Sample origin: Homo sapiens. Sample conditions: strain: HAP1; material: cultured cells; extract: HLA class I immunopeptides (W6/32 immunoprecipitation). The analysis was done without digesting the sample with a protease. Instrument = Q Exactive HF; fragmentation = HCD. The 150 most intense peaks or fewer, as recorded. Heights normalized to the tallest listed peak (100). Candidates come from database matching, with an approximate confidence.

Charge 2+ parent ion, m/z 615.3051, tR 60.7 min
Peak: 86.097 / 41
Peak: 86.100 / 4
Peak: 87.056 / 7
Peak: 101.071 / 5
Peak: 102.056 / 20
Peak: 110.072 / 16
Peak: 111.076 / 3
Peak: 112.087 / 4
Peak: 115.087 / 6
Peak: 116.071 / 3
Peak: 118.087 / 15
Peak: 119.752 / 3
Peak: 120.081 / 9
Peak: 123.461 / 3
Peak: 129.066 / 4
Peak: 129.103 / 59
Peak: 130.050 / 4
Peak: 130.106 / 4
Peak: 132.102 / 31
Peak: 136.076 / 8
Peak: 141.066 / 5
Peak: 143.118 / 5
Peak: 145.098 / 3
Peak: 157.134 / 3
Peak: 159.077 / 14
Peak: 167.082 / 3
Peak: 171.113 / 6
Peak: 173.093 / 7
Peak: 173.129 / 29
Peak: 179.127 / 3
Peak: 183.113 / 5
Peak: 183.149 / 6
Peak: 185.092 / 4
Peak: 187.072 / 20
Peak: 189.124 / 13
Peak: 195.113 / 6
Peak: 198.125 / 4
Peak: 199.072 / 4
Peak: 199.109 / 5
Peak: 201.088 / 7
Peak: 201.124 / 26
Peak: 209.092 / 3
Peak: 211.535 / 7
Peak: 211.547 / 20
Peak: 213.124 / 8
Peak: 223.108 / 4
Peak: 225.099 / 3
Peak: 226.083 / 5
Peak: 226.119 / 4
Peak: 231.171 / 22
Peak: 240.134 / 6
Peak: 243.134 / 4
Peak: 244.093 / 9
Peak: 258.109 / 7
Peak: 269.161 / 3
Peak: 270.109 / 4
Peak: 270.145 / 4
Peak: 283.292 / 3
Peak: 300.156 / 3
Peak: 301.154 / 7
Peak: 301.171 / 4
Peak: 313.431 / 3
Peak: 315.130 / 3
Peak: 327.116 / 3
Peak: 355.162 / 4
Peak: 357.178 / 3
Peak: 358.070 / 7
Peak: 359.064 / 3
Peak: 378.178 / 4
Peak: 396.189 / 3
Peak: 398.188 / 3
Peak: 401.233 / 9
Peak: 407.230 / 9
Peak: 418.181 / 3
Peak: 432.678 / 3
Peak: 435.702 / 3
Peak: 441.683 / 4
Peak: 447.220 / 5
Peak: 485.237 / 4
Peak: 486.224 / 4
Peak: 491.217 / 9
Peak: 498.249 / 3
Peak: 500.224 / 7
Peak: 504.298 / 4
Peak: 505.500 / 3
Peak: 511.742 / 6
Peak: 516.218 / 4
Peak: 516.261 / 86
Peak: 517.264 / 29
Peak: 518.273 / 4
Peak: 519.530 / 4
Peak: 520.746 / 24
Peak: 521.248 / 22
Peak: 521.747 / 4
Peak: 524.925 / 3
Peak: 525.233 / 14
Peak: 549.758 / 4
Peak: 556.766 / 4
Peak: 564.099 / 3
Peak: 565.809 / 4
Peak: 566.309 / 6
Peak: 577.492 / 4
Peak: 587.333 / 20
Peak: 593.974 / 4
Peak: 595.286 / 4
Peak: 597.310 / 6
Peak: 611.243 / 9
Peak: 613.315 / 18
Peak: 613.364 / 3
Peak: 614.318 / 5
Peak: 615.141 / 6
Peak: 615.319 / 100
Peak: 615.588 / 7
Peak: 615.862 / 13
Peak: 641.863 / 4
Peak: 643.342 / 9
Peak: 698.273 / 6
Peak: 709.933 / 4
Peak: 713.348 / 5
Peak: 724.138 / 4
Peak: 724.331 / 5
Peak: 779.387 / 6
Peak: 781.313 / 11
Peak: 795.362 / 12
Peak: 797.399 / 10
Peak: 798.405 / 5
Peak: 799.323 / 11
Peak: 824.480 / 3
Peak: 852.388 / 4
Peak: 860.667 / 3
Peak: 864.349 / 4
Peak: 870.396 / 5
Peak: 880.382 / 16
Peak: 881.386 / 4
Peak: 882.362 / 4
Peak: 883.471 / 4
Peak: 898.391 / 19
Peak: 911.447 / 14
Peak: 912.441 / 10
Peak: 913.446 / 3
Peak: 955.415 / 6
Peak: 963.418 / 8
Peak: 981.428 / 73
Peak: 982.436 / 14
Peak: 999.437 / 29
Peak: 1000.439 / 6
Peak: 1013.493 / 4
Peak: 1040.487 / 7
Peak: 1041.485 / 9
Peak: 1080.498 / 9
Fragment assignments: 132.102 -> y1+ +L, 231.171 -> y2+ +V, 187.072 -> b2+ +GE, 258.109 -> b3+ +A, 611.243 -> b6+ +ESH, 698.273 -> b7+ +S, 799.323 -> b8+ +T, 898.391 -> b9+ +V, 999.437 -> b10+ +T, 500.224 -> b10++, 549.758 -> b11++ +V, 781.313 -> b8-H2O+, 880.382 -> b9-H2O+, 981.428 -> b10-H2O+, 491.217 -> b10-H2O++, 1080.498 -> b11-H2O+, 159.077 -> a2+, 870.396 -> a9+, 86.097 -> imm. L/I, 102.056 -> imm. E, 110.072 -> imm. H, 111.076 -> imm. H iso1, 881.386 -> b9-H2O+ iso1, 982.436 -> b10-H2O+ iso1, 1000.439 -> b10+ iso1
Proposed sequence: GEAESHSTVTVL (99%)
PTMs: none
Elemental formula: C51H84N14O21
Theoretical neutral mass: 1228.5935 Da
Error: +1.7 ppm
Backbone bonds with an ion: 8 of 11
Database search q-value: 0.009
Protein: Insulin-like growth factor-binding protein-like 1 (IGFBPL1, Q8WX77)
Taxon: Homo sapiens
Precursor neutral mass: 1228.596 Da
Order not fixed by the main ion series: G1-E2, E4-H6